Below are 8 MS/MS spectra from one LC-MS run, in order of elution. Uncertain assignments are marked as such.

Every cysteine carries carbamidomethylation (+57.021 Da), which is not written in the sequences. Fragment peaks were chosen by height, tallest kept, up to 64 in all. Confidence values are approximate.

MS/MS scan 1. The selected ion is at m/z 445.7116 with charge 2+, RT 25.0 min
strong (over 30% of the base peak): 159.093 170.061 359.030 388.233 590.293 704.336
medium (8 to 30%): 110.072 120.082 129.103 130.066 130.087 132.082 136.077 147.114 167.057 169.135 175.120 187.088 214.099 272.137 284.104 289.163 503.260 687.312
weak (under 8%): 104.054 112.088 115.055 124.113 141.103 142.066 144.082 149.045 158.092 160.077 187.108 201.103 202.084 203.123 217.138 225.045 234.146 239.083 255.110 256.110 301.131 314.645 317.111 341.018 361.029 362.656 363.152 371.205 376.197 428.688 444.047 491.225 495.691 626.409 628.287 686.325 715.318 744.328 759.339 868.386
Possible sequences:
- WNSDVNR, probability 0.99
Observed mass: 889.409 Da
Peak assignments: 112.088: Imm-R-NH3, 158.092: y1-NH3, 159.093: Imm-W, 175.120: y1, 202.084: int(NS), 272.137: y2-NH3, 284.104: b2-NH3, 289.163: y2, 301.131: b2, 317.111: int(NSD), 371.205: y3-NH3, 388.233: y3, 503.260: y4, 590.293: y5, 686.325: y6-H2O, 687.312: y6-NH3, 704.336: y6

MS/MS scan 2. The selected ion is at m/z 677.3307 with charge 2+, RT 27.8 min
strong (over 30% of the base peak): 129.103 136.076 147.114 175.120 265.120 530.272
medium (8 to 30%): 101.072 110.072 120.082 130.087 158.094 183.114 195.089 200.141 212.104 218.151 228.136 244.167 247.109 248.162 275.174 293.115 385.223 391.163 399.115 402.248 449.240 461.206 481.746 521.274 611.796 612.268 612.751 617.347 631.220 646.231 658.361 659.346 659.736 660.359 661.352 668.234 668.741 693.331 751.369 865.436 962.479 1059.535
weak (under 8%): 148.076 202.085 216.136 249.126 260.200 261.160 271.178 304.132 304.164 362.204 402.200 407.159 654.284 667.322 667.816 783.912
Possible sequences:
- EYPPNEATTTTK via the M+2 peak, probability 0.99
Observed mass: 1352.647 Da (M+2 peak)
Peak assignments: 129.103: y1-H2O, 130.087: y1-NH3, 136.076: Imm-Y, 147.114: y1, 248.162: y2, 265.120: a2, 293.115: b2, 481.746: y9++, 530.272: y10++, 667.322: prec-H2O++, 667.816: prec-NH3++, 865.436: y8, 962.479: y9, 1059.535: y10

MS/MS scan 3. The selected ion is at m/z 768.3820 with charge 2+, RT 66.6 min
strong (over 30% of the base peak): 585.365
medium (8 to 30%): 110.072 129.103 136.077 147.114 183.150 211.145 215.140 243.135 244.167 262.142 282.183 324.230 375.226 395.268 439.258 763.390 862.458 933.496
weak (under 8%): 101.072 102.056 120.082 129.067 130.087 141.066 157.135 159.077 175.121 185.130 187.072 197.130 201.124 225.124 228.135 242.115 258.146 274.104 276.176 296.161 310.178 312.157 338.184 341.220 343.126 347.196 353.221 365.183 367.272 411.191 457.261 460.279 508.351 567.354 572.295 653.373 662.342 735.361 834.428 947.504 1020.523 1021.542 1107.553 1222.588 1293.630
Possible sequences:
- ELAN[+0.9840]SSAVTSDIAEK, probability 0.90
Observed mass: 1534.749 Da
Peak assignments: 102.056: a1, 129.103: y1-H2O, 130.087: y1-NH3, 147.114: y1, 215.140: a2, 225.124: b2-H2O, 243.135: b2, 258.146: y2-H2O, 274.104: int(AN[+0.9840]S), 296.161: b3-H2O, 347.196: y3, 411.191: b4-H2O, 460.279: y4, 662.342: y6, 763.390: y7, 862.458: y8, 933.496: y9, 1020.523: y10, 1107.553: y11, 1222.588: y12, 1293.630: y13

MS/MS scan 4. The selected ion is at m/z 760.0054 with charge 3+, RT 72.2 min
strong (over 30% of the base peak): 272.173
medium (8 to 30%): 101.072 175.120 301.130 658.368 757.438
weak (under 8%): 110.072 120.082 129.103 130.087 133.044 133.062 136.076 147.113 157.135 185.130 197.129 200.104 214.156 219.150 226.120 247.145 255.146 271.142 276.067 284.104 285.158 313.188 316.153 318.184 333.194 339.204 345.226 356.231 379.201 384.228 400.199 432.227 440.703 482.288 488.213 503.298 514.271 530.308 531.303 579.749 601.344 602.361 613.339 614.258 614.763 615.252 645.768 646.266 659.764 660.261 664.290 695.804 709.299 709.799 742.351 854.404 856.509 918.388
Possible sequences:
- LAQIDCTEDEALCM[+15.9949]EHGIR via the M+1 peak, probability 0.65
- something unlisted, probability 0.35
Observed mass: 2276.994 Da (M+1 peak)
Peak assignments: 101.072: Imm-Q, 110.072: Imm-H, 133.044: Imm-C(cam), 157.135: a2, 175.120: y1, 185.130: b2, 313.188: b3, 345.226: y3, 482.288: y4, 854.404: y7-CH4SO, 918.388: y7

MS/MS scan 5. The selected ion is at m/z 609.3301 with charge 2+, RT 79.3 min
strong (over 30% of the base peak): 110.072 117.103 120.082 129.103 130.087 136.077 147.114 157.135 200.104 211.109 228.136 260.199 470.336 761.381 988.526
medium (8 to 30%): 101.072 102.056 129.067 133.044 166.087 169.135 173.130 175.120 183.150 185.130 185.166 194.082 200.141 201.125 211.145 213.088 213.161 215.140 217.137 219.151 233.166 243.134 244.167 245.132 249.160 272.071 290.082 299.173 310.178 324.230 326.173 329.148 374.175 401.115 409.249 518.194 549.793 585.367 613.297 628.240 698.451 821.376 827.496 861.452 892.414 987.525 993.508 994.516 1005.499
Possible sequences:
- VQCELDPLLK via the M+3 peak, probability 0.90
Observed mass: 1216.646 Da (M+3 peak)
Peak assignments: 101.072: Imm-Q, 102.056: Imm-E, 129.103: y1-H2O, 130.087: y1-NH3, 133.044: Imm-C(cam), 147.114: y1, 200.141: a2, 211.109: b2-NH3, 228.136: b2, 260.199: y2, 324.230: int(PLL), 326.173: int(LDP), 470.336: y4, 518.194: int(CELD), 585.367: y5, 698.451: y6, 827.496: y7, 987.525: y8, 988.526: y8 13C

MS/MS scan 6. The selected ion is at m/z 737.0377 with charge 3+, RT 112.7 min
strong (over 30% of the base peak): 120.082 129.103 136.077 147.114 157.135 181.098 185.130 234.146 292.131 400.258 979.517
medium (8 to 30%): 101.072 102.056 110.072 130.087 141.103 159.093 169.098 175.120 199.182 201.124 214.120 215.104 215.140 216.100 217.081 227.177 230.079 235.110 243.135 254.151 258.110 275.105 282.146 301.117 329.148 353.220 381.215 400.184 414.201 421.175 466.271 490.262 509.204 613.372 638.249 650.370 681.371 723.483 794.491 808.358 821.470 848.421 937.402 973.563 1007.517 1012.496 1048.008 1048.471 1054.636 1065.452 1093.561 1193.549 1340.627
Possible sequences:
- IANDVIEIFKQEGIECDSK via the M+1 peak, probability 0.99
Observed mass: 2208.091 Da (M+1 peak)
Peak assignments: 101.072: Imm-Q, 102.056: Imm-E, 120.082: Imm-F, 129.103: y1-H2O, 130.087: y1-NH3, 147.114: y1, 157.135: a2, 185.130: b2, 234.146: y2, 282.146: b3-NH3, 301.117: int(AND), 329.148: int(NDV), 400.184: int(ANDV), 414.201: b4, 509.204: y4, 638.249: y5, 808.358: y7, 848.421: y14++, 937.402: y8, 1012.496: y17++, 1048.008: y18++, 1065.452: y9, 1193.549: y10, 1340.627: y11

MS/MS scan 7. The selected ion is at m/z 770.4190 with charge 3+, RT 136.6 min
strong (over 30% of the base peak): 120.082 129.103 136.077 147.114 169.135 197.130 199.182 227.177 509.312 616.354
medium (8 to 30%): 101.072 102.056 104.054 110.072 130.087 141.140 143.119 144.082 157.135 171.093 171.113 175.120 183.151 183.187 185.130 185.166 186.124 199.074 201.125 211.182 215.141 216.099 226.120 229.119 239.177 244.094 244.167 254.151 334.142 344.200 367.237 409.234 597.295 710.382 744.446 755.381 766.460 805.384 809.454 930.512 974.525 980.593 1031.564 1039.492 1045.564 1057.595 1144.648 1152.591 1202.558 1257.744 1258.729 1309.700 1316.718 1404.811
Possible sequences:
- ILTNEDAFFILTGEKPQMLK via the M+1 peak, probability 0.90
Observed mass: 2308.235 Da (M+1 peak)
Peak assignments: 101.072: Imm-Q, 102.056: Imm-E, 104.054: Imm-M, 120.082: Imm-F, 129.103: y1-H2O, 130.087: y1-NH3, 147.114: y1, 199.182: a2, 227.177: b2, 334.142: int(DAF), 616.354: y5, 744.446: y6, 930.512: y8, 1031.564: y9, 1144.648: y10, 1257.744: y11, 1404.811: y12

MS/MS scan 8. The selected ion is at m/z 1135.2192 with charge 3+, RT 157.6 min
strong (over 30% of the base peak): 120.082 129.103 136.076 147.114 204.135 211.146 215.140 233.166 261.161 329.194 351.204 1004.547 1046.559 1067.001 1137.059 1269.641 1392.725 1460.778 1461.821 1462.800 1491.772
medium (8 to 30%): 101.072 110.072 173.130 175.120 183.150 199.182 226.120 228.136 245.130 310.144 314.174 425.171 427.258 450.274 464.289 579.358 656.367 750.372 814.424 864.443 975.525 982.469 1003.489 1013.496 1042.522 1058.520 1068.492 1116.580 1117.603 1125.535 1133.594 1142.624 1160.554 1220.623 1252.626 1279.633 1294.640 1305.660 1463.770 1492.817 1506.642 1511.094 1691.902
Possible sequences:
- KVTEELNNNLNPPDDSLNDYLNFDYLFGK via the M+2 peak, probability 0.90
Observed mass: 3402.636 Da (M+2 peak)
Peak assignments: 120.082: Imm-F, 129.103: y1-H2O, 136.076: Imm-Y, 147.114: y1, 204.135: y2, 211.146: b2-NH3, 310.144: int(PPD), 314.174: y5++, 351.204: y3, 425.171: int(PPDD), 464.289: y4, 814.424: b7, 1003.489: y8, 1042.522: b9, 1067.001: y18++, 1116.580: y9, 1252.626: b11-NH3, 1269.641: b11, 1279.633: y10, 1463.770: b13

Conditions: Species: Candida albicans. Experimental condition: material: isolated mitochondria; extract: FASP trypsin digest. The proteins underwent trypsin digestion. Which instrument and fragmentation? LTQ Orbitrap Elite and HCD.